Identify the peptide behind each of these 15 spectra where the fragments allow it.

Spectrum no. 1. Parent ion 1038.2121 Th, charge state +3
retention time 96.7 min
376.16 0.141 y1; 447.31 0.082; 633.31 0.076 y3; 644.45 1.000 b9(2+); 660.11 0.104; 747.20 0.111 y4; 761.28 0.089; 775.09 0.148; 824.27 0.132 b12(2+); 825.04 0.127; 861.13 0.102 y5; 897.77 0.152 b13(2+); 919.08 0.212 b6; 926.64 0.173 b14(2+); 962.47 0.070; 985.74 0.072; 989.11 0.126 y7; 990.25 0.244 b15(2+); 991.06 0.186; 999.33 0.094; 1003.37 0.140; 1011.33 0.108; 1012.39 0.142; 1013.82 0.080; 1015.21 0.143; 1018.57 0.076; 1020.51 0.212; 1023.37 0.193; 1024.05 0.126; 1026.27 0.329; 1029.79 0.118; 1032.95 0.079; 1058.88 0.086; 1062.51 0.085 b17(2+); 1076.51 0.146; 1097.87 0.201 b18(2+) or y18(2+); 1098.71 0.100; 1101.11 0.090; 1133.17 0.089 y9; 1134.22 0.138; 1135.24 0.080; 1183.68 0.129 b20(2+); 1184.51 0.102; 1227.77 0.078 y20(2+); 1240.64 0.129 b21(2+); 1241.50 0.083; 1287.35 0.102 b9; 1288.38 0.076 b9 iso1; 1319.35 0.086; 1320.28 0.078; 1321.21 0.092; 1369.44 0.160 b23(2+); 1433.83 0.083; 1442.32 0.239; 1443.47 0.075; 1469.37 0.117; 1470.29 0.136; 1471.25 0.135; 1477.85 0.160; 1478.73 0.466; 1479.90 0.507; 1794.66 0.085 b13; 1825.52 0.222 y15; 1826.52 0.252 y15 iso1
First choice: [TMT6plex]-PFGQIFRPDNFVFGQSGAGNNWAK[TMT6plex]
Confidence: 99%
Modified residues: a TMT 6/10/11-plex tag on the N-terminus and a TMT 6/10/11-plex tag on K24; Elemental formula: C139[13C]8H212N36[15N]2O37

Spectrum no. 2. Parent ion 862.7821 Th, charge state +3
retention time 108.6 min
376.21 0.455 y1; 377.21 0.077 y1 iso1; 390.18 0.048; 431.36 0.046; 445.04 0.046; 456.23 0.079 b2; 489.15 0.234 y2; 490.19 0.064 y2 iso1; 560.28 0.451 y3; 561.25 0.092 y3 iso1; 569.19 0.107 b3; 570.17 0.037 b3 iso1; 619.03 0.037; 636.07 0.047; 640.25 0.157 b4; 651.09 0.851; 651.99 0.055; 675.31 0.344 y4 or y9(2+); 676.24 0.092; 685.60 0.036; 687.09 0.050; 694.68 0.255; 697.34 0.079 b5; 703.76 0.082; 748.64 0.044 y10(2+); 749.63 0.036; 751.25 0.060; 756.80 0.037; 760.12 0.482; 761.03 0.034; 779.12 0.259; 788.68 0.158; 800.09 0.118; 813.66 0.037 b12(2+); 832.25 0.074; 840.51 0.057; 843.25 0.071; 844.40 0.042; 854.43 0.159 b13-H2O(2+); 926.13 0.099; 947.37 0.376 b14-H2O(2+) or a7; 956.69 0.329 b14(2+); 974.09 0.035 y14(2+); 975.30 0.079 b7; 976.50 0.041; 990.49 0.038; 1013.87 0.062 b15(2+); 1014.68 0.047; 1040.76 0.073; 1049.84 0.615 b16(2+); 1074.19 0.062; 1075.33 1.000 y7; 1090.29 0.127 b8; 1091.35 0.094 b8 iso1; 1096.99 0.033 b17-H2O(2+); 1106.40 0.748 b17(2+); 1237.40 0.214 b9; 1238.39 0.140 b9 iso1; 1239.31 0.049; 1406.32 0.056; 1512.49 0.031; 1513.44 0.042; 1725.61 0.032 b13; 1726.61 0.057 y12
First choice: [TMT6plex]-LLLAGYDDFNC[Carbamidomethyl]N[Deamidated]VWDALK[TMT6plex]
Confidence: 75%
Not ruled out: [TMT6plex]-LLLAGYDDFN[Deamidated]C[Carbamidomethyl]NVWDALK[TMT6plex], 25%
Protein match: Guanine nucleotide-binding protein G(I)/G(S)/G(T) subunit beta-1 (Gnb1, P62874); Location: 284-301

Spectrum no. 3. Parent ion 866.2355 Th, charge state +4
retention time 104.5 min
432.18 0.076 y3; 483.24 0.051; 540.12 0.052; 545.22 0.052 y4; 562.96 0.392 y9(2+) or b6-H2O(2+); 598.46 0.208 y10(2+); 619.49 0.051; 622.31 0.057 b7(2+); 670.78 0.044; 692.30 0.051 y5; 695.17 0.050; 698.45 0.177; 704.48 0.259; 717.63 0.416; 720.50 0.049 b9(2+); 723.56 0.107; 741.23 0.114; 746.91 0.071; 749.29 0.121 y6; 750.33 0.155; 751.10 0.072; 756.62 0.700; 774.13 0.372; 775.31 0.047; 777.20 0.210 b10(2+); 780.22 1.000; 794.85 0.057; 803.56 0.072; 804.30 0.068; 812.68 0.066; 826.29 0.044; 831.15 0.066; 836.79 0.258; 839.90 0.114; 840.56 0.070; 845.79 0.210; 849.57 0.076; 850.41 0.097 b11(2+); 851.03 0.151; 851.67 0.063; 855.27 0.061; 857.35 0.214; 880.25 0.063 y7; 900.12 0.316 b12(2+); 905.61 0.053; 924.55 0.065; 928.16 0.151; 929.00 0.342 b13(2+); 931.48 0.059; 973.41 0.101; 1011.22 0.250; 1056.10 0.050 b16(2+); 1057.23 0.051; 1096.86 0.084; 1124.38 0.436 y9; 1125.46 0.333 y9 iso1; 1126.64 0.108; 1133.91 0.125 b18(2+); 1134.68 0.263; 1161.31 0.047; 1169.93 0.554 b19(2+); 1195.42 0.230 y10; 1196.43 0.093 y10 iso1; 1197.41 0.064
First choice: [TMT6plex]-LPFK[TMT6plex]PTTPVIM[Oxidation]VGPGTGVAPFMGFIQER
Confidence: 40%

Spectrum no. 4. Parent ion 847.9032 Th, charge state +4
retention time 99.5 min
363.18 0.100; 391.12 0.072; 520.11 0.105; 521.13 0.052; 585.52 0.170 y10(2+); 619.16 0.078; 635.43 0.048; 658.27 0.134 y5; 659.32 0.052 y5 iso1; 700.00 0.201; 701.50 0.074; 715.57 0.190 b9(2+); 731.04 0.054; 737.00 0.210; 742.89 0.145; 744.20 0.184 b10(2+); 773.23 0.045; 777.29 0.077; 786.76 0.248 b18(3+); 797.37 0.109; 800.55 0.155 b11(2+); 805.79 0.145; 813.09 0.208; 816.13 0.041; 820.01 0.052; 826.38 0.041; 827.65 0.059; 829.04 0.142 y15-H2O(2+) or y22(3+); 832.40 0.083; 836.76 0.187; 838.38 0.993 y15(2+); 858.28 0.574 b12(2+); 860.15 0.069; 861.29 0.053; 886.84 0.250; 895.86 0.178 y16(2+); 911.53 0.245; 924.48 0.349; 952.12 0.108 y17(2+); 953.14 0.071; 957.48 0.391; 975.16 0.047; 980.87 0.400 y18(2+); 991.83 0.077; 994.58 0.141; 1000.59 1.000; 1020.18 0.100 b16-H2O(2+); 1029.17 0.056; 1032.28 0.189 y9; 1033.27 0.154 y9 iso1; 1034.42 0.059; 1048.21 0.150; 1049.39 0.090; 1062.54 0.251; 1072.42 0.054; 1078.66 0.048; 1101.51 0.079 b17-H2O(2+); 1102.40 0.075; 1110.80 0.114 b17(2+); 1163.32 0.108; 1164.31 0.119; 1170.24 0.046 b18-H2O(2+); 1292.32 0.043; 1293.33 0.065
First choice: [TMT6plex]-FWEVISDEH[Carbamidomethyl]GIDPTGSYHGDSDLQLER
Confidence: 30%
Not ruled out: [TMT6plex]-FWEVISD[Carbamidomethyl]EHGIDPTGSYHGDSDLQLER, 20%; [TMT6plex]-FWE[Carbamidomethyl]VISDEHGIDPTGSYHGDSDLQLER, 15%; [TMT6plex]-FWEVISDE[Carbamidomethyl]HGIDPTGSYHGDSDLQLER, 5%

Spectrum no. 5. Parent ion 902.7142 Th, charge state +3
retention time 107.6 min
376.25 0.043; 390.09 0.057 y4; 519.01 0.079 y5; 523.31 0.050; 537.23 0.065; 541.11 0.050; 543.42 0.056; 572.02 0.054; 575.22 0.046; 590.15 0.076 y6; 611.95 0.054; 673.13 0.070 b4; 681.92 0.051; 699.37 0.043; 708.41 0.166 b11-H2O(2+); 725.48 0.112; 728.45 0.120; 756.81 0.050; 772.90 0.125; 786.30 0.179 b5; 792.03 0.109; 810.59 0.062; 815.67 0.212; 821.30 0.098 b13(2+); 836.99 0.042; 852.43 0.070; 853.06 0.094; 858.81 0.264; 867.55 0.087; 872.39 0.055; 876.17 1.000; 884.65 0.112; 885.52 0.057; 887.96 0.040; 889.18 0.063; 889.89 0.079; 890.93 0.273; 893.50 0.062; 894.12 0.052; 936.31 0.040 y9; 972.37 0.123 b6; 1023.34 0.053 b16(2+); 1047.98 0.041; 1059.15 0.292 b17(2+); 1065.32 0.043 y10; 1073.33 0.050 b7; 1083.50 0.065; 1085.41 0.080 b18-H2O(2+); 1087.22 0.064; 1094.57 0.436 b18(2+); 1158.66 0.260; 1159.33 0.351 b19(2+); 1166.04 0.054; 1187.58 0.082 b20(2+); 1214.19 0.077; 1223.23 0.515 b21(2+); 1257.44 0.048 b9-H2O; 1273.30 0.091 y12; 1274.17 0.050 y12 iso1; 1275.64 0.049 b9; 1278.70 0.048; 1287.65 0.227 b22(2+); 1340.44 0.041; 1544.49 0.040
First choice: [TMT6plex]-DNLTLWTSDSAGEEC[Carbamidomethyl]DAAEGAEN with a sodium ion in place of a proton (+21.982 Da); the site is not settled
Confidence: 40%

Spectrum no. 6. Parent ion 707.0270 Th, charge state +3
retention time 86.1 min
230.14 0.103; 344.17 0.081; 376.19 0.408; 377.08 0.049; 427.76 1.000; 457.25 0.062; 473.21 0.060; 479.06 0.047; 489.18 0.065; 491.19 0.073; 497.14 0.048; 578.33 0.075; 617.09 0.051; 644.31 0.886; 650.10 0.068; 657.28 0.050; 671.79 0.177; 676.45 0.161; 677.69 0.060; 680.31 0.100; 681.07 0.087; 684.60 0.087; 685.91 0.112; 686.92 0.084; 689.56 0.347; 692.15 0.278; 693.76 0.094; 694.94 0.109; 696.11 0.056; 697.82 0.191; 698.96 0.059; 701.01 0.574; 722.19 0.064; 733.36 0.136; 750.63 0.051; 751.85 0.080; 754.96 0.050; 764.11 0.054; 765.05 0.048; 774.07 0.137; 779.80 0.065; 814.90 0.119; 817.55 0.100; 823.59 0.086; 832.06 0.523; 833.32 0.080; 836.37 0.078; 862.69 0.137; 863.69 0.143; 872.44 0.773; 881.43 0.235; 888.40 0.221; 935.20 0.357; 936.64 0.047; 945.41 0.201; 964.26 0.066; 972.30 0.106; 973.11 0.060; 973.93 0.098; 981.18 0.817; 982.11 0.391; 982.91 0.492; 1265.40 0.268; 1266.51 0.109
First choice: not identified

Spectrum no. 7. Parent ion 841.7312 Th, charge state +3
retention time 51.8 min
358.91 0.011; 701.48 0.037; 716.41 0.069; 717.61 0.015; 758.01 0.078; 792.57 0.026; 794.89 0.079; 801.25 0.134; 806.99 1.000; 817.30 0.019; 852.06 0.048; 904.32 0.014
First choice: no peptide assigned

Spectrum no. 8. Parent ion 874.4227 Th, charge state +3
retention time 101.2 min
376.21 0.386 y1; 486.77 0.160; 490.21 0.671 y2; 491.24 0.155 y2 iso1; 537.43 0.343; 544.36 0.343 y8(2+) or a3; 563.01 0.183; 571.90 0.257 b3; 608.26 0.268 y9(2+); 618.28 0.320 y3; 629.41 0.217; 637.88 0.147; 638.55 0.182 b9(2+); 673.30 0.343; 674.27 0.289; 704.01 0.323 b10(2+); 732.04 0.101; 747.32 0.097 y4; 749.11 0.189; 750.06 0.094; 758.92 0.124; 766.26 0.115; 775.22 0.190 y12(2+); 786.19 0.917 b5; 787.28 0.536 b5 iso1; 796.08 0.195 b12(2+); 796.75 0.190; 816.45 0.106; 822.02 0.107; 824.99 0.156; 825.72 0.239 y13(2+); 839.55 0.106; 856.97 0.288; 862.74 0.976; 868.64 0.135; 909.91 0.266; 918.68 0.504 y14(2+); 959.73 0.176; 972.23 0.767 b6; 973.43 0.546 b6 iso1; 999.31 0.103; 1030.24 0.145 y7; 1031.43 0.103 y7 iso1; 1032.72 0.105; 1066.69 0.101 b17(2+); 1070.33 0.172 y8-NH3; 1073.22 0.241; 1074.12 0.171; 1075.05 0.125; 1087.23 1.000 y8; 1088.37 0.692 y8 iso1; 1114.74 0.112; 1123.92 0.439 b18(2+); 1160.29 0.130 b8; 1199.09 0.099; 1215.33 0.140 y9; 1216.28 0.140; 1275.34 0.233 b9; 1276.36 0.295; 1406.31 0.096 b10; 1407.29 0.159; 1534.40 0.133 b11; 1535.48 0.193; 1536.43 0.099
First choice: [TMT6plex]-DNLTLWTSDMQGD[Dehydrated]GEEQNK[TMT6plex]
Confidence: 60%
Not ruled out: [TMT6plex]-DNLTLWTSDMQGDGE[Dehydrated]EQNK[TMT6plex], 20%

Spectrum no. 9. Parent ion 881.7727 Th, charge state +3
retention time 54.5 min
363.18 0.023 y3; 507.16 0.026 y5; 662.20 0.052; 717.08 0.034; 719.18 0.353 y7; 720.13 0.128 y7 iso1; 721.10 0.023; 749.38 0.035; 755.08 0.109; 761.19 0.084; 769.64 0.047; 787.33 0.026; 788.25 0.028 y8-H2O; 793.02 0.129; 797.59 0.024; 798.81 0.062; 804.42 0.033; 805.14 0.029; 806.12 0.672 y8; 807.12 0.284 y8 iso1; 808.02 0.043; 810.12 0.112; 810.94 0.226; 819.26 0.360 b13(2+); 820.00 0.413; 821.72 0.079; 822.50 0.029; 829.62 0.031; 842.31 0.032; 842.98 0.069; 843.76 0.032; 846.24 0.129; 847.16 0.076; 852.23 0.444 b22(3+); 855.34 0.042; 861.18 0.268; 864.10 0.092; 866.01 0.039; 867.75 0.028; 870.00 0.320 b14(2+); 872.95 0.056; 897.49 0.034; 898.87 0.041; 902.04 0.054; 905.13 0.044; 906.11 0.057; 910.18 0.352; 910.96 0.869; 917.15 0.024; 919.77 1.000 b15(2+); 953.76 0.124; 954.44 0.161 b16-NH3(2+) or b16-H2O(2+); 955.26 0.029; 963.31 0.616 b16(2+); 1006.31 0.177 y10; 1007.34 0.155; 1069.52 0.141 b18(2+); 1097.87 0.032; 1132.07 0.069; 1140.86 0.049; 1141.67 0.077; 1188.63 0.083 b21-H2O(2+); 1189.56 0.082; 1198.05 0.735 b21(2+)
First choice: [TMT6plex]-TNHIGHTGYLNTVTVSPDGSLC[Carbamidomethyl]A
Confidence: 90%
Modified residues: a TMT 6/10/11-plex tag on the N-terminus and carbamidomethylation on C22; Elemental formula: C110[13C]4H180N31[15N]O38S; Protein match: Small ribosomal subunit protein RACK1 (Rack1, P68040); Location: 186-208

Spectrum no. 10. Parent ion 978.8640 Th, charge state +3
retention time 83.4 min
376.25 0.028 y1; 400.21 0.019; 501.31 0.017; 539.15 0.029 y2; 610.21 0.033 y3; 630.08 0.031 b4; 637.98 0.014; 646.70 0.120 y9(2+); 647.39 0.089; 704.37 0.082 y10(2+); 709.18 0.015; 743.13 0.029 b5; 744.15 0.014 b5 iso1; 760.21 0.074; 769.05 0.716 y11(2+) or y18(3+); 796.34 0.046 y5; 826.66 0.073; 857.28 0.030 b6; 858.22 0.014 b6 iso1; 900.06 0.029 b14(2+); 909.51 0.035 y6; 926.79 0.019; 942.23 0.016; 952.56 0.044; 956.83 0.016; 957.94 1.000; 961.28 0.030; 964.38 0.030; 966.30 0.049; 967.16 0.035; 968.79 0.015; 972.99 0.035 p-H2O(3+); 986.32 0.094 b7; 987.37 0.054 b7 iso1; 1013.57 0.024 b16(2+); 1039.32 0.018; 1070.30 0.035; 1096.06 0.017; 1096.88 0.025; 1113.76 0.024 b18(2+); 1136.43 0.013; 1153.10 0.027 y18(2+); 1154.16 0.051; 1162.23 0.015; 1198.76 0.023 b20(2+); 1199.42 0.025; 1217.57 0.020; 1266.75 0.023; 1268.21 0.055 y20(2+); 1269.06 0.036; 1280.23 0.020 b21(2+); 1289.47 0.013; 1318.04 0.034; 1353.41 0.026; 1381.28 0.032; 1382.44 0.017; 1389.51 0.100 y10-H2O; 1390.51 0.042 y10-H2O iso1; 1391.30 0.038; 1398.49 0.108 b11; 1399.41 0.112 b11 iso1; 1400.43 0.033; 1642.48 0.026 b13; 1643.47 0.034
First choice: [TMT6plex]-AVTELNEPLSN[Deamidated]EDRNLLSVAYK[TMT6plex]
Confidence: 95%
Modified residues: a TMT 6/10/11-plex tag on the N-terminus, deamidation on N11 and a TMT 6/10/11-plex tag on K22; Elemental formula: C123[13C]8H214N30[15N]2O43; Protein match: 14-3-3 protein eta (Ywhah, P68510); Location: 29-50

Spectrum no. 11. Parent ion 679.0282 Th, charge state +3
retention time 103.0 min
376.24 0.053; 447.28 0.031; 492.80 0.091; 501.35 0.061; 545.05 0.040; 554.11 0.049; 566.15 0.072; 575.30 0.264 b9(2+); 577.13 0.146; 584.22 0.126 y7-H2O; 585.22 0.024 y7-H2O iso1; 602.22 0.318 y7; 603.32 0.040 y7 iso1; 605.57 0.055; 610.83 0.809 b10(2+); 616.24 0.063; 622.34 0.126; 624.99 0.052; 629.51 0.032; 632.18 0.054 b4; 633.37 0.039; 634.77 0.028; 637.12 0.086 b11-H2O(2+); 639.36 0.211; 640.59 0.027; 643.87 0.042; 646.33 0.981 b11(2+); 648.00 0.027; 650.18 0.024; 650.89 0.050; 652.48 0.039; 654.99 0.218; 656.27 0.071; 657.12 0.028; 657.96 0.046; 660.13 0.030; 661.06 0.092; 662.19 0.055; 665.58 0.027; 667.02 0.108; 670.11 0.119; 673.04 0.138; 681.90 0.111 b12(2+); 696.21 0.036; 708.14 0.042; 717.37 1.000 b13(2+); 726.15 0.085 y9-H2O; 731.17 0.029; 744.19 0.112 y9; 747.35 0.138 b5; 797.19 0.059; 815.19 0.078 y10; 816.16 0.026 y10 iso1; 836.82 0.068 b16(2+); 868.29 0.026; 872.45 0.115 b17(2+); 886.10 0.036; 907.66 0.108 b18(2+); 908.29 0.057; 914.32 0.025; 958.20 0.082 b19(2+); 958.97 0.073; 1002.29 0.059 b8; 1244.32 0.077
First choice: [TMT6plex]-AFLADPSAFAAAAPAAAATT
Confidence: 90%
Modified residues: a TMT 6/10/11-plex tag on the N-terminus; Elemental formula: C90[13C]4H144N21[15N]O28; Protein match: Large ribosomal subunit protein uL10 (Rplp0, P14869); Location: 267-286

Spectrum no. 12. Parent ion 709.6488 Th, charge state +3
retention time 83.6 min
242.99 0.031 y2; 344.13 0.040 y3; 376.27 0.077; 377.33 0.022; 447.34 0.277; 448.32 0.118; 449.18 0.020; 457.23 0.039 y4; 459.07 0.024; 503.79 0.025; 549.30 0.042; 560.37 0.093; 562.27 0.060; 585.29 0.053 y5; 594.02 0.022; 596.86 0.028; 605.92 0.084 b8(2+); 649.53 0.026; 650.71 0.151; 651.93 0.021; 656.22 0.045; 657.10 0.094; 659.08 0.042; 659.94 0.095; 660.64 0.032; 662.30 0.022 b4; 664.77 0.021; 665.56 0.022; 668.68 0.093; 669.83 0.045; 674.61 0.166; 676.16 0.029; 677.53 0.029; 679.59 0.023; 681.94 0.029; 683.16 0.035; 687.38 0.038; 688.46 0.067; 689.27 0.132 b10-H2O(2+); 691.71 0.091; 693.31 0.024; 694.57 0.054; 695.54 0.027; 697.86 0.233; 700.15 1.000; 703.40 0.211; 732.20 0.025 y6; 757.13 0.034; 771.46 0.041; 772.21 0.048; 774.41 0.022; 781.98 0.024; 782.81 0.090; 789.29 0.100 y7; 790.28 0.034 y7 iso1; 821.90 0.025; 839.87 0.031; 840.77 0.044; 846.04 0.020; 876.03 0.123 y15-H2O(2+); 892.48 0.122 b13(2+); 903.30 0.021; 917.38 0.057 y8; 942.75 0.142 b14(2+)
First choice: [TMT6plex]-ESESC[Carbamidomethyl]DC[Carbamidomethyl]LQGFQLTHS
Confidence: 90%
Modified residues: a TMT 6/10/11-plex tag on the N-terminus, carbamidomethylation on C5 and carbamidomethylation on C7; Elemental formula: C84[13C]4H136N23[15N]O33S2

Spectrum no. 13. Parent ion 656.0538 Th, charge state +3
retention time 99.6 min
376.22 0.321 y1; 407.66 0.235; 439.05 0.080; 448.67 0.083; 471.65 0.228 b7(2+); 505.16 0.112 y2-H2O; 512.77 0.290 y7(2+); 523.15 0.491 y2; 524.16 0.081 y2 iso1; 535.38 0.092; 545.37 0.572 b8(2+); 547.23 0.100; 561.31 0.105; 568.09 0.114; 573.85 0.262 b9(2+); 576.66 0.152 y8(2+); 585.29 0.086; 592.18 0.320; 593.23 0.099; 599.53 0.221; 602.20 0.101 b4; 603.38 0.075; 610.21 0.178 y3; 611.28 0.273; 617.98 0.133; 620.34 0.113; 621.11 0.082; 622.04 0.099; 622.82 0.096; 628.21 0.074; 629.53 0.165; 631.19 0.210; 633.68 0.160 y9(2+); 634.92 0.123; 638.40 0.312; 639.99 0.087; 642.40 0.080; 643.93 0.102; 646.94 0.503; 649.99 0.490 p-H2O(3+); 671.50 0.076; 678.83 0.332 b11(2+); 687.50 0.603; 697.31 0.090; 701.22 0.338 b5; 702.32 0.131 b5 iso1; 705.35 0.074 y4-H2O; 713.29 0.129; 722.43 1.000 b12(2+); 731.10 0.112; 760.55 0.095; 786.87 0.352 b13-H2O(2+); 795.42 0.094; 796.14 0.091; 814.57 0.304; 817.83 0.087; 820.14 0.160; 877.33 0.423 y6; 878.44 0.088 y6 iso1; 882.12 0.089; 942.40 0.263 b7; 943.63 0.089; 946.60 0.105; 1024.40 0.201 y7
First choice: [TMT6plex]-VVSSVLQFGN[Ammonia-loss]ISFK[TMT6plex]
Confidence: 75%

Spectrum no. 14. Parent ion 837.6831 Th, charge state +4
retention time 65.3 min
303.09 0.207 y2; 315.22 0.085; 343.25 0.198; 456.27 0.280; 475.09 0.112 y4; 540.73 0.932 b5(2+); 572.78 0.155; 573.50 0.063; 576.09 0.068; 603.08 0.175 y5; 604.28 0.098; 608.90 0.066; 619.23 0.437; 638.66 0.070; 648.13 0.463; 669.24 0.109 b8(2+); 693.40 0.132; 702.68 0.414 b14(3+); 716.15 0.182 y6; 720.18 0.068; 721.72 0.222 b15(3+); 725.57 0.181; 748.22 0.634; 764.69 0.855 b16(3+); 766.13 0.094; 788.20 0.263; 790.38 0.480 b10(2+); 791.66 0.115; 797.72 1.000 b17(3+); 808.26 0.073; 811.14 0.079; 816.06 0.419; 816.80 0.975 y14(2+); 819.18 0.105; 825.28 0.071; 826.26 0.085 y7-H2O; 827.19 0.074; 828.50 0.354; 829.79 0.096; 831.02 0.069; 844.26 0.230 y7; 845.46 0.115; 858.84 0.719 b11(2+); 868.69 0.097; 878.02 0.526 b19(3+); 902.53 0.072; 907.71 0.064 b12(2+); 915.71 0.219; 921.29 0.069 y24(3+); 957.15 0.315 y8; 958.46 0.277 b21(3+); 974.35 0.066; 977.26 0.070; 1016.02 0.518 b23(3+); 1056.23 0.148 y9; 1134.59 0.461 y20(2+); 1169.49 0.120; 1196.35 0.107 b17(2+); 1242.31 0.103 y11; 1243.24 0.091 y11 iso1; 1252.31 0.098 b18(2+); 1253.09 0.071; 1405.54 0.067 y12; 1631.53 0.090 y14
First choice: [TMT6plex]-K[TMT6plex]FAC[Carbamidomethyl]N[Deamidated]GTVIEHPEYGEVIQLQGDQR
Confidence: 98%
Modified residues: a TMT 6/10/11-plex tag on the N-terminus, a TMT 6/10/11-plex tag on K1, carbamidomethylation on C4 and deamidation on N5; Elemental formula: C141[13C]8H233N37[15N]2O46S

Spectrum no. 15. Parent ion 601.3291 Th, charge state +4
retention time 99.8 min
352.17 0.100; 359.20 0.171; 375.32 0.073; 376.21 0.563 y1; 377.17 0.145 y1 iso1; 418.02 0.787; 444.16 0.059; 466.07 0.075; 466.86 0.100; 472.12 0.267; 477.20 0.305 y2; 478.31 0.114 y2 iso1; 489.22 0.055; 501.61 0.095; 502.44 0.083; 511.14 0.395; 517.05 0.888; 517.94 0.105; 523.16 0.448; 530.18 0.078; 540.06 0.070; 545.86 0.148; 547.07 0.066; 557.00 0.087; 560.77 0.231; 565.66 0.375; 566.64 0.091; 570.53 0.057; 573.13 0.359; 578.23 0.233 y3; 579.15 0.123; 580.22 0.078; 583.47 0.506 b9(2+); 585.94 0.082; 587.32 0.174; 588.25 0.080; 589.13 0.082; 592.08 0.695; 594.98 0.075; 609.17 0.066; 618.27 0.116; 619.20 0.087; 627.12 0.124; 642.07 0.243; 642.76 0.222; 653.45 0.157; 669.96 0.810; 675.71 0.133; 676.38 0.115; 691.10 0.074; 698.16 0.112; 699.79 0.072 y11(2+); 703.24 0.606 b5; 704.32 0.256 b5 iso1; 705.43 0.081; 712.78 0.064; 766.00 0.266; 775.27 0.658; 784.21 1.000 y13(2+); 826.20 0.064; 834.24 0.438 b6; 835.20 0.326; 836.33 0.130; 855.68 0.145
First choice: [TMT6plex]-GFLGVMPAYSAAEDALTTK[TMT6plex] picked at isotope +2
Confidence: 99%
Modified residues: a TMT 6/10/11-plex tag on the N-terminus and a TMT 6/10/11-plex tag on K19; Elemental formula: C103[13C]8H176N22[15N]2O32S; Protein match: Ketimine reductase mu-crystallin (Crym, O54983); Location: 57-75

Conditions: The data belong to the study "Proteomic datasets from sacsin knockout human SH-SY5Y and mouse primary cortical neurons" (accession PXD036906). The biological material was derived from Mus musculus. The proteins were cleaved with trypsin. Frag. method: CID. Fragment tolerance: 0.5 m/z.